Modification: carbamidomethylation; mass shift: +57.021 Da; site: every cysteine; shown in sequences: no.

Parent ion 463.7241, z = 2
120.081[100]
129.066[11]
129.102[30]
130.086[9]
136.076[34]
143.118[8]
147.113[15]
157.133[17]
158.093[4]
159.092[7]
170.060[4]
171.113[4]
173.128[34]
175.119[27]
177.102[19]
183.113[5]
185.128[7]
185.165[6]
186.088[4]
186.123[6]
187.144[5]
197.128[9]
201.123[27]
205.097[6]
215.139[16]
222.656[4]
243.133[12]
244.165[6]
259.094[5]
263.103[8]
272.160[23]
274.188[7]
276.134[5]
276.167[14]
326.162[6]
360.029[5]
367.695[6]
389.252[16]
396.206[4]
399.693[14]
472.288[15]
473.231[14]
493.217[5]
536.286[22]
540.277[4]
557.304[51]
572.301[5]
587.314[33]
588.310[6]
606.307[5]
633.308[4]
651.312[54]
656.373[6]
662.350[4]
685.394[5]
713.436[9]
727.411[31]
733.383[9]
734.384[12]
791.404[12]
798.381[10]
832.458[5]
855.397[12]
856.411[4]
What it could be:
  AGFDM(ox)LTR (prob. 0.99)
Modifications: oxidation on M5; Elemental formula: C39H63N11O13S; Monoisotopic mass: 925.4328 Da; Matched intensity: 43%; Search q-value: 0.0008; Observed mass: 925.434 Da
Matched peaks:
120.081[100] [immonium F]
129.066[11] [b2]
129.102[30] [unassigned]
130.086[9] [unassigned]
136.076[34] [unassigned]
143.118[8] [unassigned]
147.113[15] [unassigned]
157.133[17] [unassigned]
158.093[4] [y1-NH3]
159.092[7] [unassigned]
170.060[4] [unassigned]
171.113[4] [unassigned]
173.128[34] [unassigned]
175.119[27] [y1]
177.102[19] [unassigned]
183.113[5] [unassigned]
185.128[7] [unassigned]
185.165[6] [unassigned]
186.088[4] [unassigned]
186.123[6] [unassigned]
187.144[5] [unassigned]
197.128[9] [unassigned]
201.123[27] [unassigned]
205.097[6] [unassigned]
215.139[16] [unassigned]
222.656[4] [unassigned]
243.133[12] [unassigned]
244.165[6] [unassigned]
259.094[5] [unassigned]
263.103[8] [unassigned]
272.160[23] [unassigned]
274.188[7] [unassigned]
276.134[5] [b3]
276.167[14] [y2]
326.162[6] [y5++]
360.029[5] [unassigned]
367.695[6] [y6-CH4SO++]
389.252[16] [y3]
396.206[4] [unassigned]
399.693[14] [y6++]
472.288[15] [y4-CH4SO]
473.231[14] [unassigned]
493.217[5] [unassigned]
536.286[22] [y4]
540.277[4] [unassigned]
557.304[51] [unassigned]
572.301[5] [unassigned]
587.314[33] [y5-CH4SO]
588.310[6] [unassigned]
606.307[5] [unassigned]
633.308[4] [y5-H2O]
651.312[54] [y5]
656.373[6] [unassigned]
662.350[4] [unassigned]
685.394[5] [unassigned]
713.436[9] [unassigned]
727.411[31] [unassigned]
733.383[9] [unassigned]
734.384[12] [y6-CH4SO]
791.404[12] [y7-CH4SO]
798.381[10] [y6]
832.458[5] [unassigned]
855.397[12] [y7]
856.411[4] [unassigned]

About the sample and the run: Digested with trypsin. Method used for fragmentation: HCD.